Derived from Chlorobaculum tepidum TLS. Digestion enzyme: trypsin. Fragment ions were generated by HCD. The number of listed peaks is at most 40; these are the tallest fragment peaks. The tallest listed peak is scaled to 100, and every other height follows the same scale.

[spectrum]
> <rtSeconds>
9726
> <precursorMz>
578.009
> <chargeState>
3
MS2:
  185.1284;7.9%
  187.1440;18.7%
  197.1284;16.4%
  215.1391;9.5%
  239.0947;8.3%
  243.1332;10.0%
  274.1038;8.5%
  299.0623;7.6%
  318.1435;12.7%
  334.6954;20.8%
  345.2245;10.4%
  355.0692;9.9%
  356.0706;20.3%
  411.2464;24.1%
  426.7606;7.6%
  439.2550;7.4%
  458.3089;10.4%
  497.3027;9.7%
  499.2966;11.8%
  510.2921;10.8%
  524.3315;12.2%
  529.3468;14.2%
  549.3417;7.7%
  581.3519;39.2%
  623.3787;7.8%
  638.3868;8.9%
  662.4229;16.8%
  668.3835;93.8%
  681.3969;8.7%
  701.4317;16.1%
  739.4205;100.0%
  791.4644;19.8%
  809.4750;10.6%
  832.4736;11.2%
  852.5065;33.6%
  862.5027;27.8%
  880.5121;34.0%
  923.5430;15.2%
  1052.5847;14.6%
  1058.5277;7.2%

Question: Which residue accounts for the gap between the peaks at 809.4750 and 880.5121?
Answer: The distance between the peaks is 71.0371, which fits the residue mass of alanine (A), 71.0371.

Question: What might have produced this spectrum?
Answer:
1. ELKPVLEALASGIHVR - secure

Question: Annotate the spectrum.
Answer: y(3) 411.2464, y(4) 524.3315, y(5) 581.3519, y(6) 668.3835, y(6) 2+ 334.6954, y(7) 739.4205, y(8) 852.5065, y(8) 2+ 426.7606, y(9) 923.5430, y(10) 1052.5847, y(13) 2+ 681.3969, b(2) 243.1332, b(7) 809.4750, b(8) 880.5121, b(9) 2+ 497.3027, b(5)-H2O 549.3417, b(6)-H2O 662.4229, b(7)-H2O 791.4644, b(8)-H2O 862.5027, a(2) 215.1391, internal AL 185.1284, internal PV 197.1284, internal PVLE 439.2550, internal PVLEA 510.2921, internal PVLEAL 623.3787

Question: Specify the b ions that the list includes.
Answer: b2, b7, b8 and b9.

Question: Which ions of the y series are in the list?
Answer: y3, y4, y5, y6, y7, y8, y9, y10 and y13.